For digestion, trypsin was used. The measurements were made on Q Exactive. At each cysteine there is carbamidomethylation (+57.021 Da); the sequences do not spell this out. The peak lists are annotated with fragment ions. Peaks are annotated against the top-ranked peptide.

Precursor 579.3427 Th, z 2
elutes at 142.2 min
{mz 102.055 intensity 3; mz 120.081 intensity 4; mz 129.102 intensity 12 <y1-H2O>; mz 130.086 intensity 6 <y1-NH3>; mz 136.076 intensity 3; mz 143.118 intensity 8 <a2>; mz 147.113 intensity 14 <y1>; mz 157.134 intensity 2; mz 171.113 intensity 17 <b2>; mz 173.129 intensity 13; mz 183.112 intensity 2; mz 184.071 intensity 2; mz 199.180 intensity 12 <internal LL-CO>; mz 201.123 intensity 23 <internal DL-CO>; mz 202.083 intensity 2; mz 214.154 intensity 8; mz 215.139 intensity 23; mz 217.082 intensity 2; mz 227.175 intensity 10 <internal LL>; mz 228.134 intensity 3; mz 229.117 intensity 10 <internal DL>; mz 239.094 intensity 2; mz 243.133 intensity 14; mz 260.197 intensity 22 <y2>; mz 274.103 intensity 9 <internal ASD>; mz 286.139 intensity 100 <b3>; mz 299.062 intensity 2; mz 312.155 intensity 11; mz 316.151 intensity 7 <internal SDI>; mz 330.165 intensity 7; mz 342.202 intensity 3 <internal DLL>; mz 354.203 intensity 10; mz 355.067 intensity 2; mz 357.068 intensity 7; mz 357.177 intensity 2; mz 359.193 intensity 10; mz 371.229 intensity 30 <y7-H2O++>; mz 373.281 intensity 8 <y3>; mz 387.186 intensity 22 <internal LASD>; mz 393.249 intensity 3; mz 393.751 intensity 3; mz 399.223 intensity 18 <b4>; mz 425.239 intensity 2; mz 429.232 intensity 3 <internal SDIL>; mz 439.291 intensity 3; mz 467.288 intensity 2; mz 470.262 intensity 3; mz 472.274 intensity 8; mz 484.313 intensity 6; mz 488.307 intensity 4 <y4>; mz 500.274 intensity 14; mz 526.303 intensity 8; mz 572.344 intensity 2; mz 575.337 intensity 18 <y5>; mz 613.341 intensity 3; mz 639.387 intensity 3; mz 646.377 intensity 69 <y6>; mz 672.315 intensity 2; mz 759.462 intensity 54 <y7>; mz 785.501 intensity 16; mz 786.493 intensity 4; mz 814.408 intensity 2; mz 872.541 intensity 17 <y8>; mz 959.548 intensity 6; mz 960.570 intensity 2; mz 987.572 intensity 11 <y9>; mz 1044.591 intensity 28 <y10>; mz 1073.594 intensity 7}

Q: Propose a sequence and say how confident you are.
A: LGDLLASDILK
Estimated probability: 99%
Not ruled out: none close

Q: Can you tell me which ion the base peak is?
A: The m/z 286.139 peak is b3, meaning the first 3 residues (LGD), charge 1+.

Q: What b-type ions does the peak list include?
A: b2, b3 and b4.

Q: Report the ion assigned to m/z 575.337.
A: The ion observed at m/z 575.337 is y5. It represents the last 5 residues (SDILK), charge 1+.